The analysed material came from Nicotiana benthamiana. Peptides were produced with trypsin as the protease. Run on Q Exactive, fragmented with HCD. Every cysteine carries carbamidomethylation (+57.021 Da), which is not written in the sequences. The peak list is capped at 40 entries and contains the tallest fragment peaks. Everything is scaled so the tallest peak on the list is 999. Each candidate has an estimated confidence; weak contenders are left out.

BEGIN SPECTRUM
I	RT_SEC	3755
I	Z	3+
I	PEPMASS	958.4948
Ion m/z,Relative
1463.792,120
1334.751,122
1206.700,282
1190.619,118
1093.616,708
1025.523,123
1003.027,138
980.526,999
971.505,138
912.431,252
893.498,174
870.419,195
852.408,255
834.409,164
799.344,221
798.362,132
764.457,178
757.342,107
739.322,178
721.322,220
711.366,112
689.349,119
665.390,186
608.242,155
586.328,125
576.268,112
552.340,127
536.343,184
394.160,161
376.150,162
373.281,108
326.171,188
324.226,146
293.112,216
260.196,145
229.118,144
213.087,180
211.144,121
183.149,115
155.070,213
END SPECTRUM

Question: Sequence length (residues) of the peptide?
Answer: Number of residues: 24.

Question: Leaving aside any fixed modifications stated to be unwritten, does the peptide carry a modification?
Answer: No modification to report.

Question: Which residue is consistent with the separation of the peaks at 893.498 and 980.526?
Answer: Difference 87.028, in line with serine (S) (residue mass 87.032).

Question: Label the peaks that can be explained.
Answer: int LP-28 183.149, int LP 211.144, int PD 213.087, int DL 229.118, y2 260.196, b2 293.112, int LPD 326.171, y3 373.281, b3-18 376.150, b3 394.160, y4 536.343, b5-18 576.268, y5 665.390, b6-18 739.322, b6 757.342, y6 764.457, b7-18 852.408, b7 870.419, y7 893.498, y8 980.526, y9 1093.616, y10 1206.700, y11 1334.751, y12 1463.792

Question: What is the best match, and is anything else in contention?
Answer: YETLSYLPDLSQEQLLSEVEYLLK (very high)

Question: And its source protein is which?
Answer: Ribulose bisphosphate carboxylase small subunit, chloroplastic 1 (RBCS1, P69250, Nicotiana sylvestris), residues 69 to 92 (other genes whose proteins hold it: 2).